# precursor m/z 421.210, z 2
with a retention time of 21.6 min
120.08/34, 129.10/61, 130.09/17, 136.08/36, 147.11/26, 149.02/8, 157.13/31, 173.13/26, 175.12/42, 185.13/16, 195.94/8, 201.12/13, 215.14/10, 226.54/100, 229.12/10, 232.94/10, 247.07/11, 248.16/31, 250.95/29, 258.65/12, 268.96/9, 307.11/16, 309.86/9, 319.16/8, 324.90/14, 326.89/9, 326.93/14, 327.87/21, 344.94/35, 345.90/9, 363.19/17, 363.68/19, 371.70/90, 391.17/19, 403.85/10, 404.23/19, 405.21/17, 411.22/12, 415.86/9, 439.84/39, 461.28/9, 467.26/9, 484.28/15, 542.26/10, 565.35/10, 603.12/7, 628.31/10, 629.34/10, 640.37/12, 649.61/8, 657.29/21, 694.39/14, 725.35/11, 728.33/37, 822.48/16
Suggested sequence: IADMYTK (99%)
Molecular formula: C37H60N8O12S | Bonds covered: 6 of 6 | Observed mass: 840.405 Da | Order taken from the database: none
Fragment annotation: 129.10 = y1-H2O+, 130.09 = y1-NH3+, 136.08 = imm(Y), 147.11 = y1+, 157.13 = a2+, 185.13 = b2+, 248.16 = y2+, 411.22 = y3+, 542.26 = y4+, 657.29 = y5+, 728.33 = y6+

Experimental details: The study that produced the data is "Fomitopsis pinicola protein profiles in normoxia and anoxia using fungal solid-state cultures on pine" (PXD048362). Species sampled: Fomitopsis pinicola. Shotgun proteomics compared the brown-rot fungus Fomitopsis pinicola grown in solid-state culture on pine wood under normoxia (air) and anoxia (nitrogen). The aim was to characterise the molecular changes, including wood-degrading enzymes, induced by each atmosphere. The proteins were cleaved with trypsin. The mass spectrometer was Orbitrap Exploris 480.